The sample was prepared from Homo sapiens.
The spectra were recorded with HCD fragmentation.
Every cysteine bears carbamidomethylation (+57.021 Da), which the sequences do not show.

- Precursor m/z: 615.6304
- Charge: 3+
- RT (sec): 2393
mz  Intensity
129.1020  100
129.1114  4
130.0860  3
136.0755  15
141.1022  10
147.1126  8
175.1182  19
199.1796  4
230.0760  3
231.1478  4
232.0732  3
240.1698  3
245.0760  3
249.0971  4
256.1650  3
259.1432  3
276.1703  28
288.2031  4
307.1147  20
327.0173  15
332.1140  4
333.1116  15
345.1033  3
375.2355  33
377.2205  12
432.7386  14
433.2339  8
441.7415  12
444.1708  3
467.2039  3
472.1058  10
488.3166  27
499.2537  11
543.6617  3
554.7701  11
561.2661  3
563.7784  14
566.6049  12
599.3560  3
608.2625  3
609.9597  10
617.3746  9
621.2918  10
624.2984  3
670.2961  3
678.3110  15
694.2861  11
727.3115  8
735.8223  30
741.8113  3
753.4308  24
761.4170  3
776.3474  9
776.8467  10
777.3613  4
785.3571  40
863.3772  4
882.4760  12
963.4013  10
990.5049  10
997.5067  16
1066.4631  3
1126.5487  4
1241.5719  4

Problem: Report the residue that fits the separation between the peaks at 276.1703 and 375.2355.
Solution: The observed gap, 99.0652, agrees with the residue mass of valine (V), 99.0684.

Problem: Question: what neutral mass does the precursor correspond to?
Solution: Result 1843.869 Da; calc: (m/z − 1.00728) × 3.

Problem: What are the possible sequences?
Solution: FKVDNDEN[Deamidated]EHQLSLR, firm, 99%

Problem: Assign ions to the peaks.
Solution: 785.3571 y13 2+ | 375.2355 b3 | 735.8223 b12 2+ | 276.1703 b2 | 488.3166 y4 | 753.4308 y6 | 175.1182 y1 | 997.5067 y8 | 678.3110 y11 2+ | 563.7784 y9 2+ | 432.7386 y7-H2O 2+ | 441.7415 y7 2+ | 566.6049 y14 3+ | 882.4760 y7 | 377.2205 y6 2+ | 554.7701 y9-H2O 2+ | 499.2537 y8 2+ | 776.8467 y13-NH3 2+ | 621.2918 y10 2+ | 963.4013 b8 | 609.9597 precursor-NH3 3+ | 776.3474 y13-H2O 2+ | 433.2339 y7-NH3 2+ | 727.3115 b12-NH3 2+ | 288.2031 y2 | 1241.5719 y10 | 129.1114 R immonium | 1126.5487 y9 | 245.0760 internal DE | 345.1033 internal DND | 230.0760 internal DN | 259.1432 b2-NH3 | 444.1708 internal VDND | 599.3560 y5-NH3